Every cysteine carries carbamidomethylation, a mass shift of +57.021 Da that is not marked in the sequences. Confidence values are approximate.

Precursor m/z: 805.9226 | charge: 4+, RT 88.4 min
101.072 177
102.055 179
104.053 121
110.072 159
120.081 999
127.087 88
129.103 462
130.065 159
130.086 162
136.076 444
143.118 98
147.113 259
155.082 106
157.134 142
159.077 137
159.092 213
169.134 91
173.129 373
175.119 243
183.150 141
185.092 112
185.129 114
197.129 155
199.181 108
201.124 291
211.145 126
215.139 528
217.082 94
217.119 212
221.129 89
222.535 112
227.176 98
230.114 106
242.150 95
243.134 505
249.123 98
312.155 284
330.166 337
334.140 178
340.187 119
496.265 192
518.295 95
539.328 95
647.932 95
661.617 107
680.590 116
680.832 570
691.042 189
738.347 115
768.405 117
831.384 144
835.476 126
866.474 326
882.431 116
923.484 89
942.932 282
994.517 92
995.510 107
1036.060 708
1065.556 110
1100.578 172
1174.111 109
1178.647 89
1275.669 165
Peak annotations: 120.081 = imm F, 1036.060 = y18 2+, 215.139 = a2, 243.134 = b2, 129.103 = y1-H2O, 330.166 = b3, 866.474 = y15 2+, 312.155 = b3-H2O, 147.113 = y1, 691.042 = y18 3+, 102.055 = imm E, 101.072 = imm Q, 1100.578 = y19 2+, 1275.669 = y11-NH3, 130.086 = y1-NH3, 835.476 = y7, 340.187 = int. EPL, 768.405 = y13 2+, 1174.111 = y20 2+, 230.114 = int. SAA, 518.295 = y4
Matches:
  LESLSAATTFEPLEPVKDTDIQGFLKNEK (very likely, 90%)
Mods: none
Theoretical neutral mass: 3219.6551 Da
Precursor mass error: +1.9 ppm
Matched intensity: 48%
Source protein: Nuclear pore complex protein Nup93 (NUP93, Q8N1F7)
Taxon: Homo sapiens
Observed mass: 3219.661 Da
Stretches of unproven order: L1-E2, L4-T9, P12-E14, P15-V16, K17-Q22, G23-L25, K26-E28

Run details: Sample organism: Homo sapiens. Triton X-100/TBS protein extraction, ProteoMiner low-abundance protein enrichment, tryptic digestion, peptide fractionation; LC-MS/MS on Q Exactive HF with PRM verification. The sample: material: bladder tissue; method: LC-MS/MS, Q Exactive HF. Digested with trypsin. Fragmented by HCD.